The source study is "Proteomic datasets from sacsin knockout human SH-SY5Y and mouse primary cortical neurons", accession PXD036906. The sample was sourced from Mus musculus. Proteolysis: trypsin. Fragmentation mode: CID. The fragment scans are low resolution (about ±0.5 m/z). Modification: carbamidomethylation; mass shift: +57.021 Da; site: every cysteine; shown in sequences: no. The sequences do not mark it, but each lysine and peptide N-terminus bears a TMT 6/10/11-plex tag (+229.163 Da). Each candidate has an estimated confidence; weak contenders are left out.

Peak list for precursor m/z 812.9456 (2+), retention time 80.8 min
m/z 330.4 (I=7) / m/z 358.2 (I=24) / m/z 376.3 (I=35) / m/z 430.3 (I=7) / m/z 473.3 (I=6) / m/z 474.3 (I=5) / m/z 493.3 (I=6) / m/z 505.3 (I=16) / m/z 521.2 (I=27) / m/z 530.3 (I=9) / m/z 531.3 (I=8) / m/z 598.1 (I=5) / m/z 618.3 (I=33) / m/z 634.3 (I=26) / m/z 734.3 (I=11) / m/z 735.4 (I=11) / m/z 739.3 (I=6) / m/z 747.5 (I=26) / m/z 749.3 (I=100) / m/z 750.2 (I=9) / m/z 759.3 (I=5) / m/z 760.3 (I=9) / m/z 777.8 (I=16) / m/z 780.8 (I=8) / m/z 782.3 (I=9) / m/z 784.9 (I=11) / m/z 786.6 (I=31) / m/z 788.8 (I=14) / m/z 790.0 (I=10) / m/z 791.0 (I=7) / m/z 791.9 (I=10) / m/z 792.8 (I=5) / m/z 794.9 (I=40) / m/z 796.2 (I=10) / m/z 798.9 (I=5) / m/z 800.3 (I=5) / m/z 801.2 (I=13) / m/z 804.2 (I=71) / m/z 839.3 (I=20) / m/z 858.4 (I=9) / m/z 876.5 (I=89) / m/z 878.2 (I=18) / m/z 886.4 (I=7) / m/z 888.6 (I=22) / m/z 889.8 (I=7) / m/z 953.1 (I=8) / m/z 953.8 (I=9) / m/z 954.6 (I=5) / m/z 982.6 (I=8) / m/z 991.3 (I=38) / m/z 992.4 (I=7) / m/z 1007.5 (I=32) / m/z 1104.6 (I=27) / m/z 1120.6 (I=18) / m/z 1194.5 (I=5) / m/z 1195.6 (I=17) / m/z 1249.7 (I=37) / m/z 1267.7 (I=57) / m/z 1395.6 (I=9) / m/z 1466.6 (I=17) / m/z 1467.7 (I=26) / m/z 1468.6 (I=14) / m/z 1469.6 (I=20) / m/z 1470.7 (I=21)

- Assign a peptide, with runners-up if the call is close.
  QYIDEELEK
Estimated confidence: 99%

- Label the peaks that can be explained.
  a1+ at 330.4; b1+ at 358.2; y1+ at 376.3; a2+ at 493.3; y2+ at 505.3; b2+ at 521.2; y3+ at 618.3; b3+ at 634.3; y4+ at 747.5; b4+ at 749.3; b4+ 13C at 750.2; parent-H2O++ at 804.2; y5+ at 876.5; b5+ at 878.2; y6+ at 991.3; y6+ 13C at 992.4; b6+ at 1007.5; y7+ at 1104.6; b7+ at 1120.6; b8+ at 1249.7; y8+ at 1267.7

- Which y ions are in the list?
  y1, y2, y3, y4, y5, y6, y7 and y8.